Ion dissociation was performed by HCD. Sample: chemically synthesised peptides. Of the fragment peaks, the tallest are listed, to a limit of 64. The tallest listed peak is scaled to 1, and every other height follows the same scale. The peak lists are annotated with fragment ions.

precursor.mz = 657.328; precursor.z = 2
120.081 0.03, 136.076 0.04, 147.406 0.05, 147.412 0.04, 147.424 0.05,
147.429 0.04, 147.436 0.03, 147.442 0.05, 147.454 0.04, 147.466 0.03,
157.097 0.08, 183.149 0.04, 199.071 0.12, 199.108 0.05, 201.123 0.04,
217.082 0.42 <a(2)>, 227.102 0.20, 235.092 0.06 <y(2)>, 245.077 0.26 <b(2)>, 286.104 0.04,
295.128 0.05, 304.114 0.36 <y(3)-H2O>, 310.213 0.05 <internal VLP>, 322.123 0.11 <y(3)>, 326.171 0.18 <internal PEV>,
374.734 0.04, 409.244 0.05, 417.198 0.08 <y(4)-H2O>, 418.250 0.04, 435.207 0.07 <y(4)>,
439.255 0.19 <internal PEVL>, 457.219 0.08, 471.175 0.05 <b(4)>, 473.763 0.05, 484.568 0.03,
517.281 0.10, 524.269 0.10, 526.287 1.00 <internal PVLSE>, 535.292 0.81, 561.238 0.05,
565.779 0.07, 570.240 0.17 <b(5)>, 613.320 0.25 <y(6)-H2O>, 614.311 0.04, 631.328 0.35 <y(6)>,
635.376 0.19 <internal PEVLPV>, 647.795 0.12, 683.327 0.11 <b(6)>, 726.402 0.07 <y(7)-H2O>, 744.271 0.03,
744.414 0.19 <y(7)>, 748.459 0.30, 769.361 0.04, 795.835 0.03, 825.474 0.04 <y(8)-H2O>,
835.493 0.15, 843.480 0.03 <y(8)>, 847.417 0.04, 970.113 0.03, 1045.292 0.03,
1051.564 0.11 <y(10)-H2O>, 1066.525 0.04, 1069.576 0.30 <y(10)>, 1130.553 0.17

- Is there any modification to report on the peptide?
  No modification to report.

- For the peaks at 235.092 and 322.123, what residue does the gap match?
  The gap is 87.031, which matches serine (S), residue mass 87.032.

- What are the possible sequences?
  DEPEVLPVLSES
P(correct): 99%

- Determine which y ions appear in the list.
  y2, y3, y4, y6, y7, y8 and y10.

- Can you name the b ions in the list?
  b2, b4, b5 and b6.

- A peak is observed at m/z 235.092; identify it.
  What appears at m/z 235.092 is y(2), namely the last 2 residues (ES), charge 1+.